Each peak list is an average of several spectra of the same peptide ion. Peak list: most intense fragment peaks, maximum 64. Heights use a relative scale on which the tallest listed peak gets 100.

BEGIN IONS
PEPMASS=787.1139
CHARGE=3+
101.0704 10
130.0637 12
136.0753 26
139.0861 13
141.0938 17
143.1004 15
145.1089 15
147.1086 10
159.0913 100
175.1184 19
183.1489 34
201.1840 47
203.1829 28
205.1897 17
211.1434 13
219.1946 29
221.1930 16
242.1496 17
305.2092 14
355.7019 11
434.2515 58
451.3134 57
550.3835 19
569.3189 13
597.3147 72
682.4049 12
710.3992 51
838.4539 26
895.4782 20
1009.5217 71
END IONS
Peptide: (itraq8)-EYLQGNPLWLQYVK(itraq8), probability 0.99
Modified residues: an iTRAQ 8-plex tag on the N-terminus and an iTRAQ 8-plex tag on K14
Molecular formula: C98[13C]14H171N25[15N]2O28
Theoretical neutral mass: 2358.3197 Da
Explained intensity: 71%
Bonds covered: 8 of 13
Annotated peaks: 101.0704 [imm Q] | 136.0753 [imm Y] | 159.0913 [imm W] | 183.1489 [PL-CO internal] | 211.1434 [PL internal] | 242.1496 [LQ internal] | 305.2092 [tag ion] | 434.2515 [b1+] | 451.3134 [y1+] | 550.3835 [y2+] | 569.3189 [a2+] | 597.3147 [b2+] | 682.4049 [a3+] | 710.3992 [b3+] | 838.4539 [b4+] | 895.4782 [b5+] | 1009.5217 [b6+]

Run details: Material from Arabidopsis thaliana was analysed. Fragment ions were generated by HCD.